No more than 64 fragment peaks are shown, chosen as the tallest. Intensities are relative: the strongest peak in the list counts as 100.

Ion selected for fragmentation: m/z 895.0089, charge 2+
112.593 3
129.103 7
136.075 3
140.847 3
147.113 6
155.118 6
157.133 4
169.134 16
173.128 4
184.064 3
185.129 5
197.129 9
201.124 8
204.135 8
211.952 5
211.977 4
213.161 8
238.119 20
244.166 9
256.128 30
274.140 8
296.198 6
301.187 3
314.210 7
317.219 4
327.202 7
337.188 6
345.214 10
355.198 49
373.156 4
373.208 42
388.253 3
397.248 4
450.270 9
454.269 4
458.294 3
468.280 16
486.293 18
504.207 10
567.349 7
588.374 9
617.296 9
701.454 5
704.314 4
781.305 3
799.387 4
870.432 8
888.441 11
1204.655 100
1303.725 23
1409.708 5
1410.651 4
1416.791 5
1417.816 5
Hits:
  ATTVIVPDYQLSLAIGK [firm, 99%]
Mass error: -0.0 ppm | Explained intensity: 77% | Source protein: Transcription termination/antitermination protein NusA (nusA, P32727) | Species: Bacillus subtilis | Neutral mass: 1788.003 Da | Residues the ladder does not order: A1-T3, P7-Q10, S12-L13
Assignments: 129.103 = y1-H2O, 136.075 = Y immonium, 147.113 = y1, 157.133 = internal-LA-CO, 169.134 = internal-VP-CO, 173.128 = internal-TV-CO, 185.129 = internal-LA, 197.129 = internal-VP, 201.124 = internal-TV, 204.135 = y2, 213.161 = internal-VI, 256.128 = b3-H2O, 274.140 = b3, 296.198 = internal-TVI-H2O, 314.210 = internal-TVI, 317.219 = y3, 345.214 = a4, 355.198 = b4-H2O, 373.208 = b4, 388.253 = y4, 458.294 = a5, 468.280 = b5-H2O, 486.293 = b5, 504.207 = internal-PDYQ, 567.349 = b6-H2O, 588.374 = y6, 617.296 = internal-PDYQL, 701.454 = y7, 1204.655 = y11, 1303.725 = y12, 1416.791 = y13

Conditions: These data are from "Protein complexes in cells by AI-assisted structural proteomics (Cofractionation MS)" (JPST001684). The sample derives from Bacillus subtilis subsp. subtilis str. 168. Sample details: strain: 168. Digestion of the proteins employed trypsin. Acquired on Q Exactive.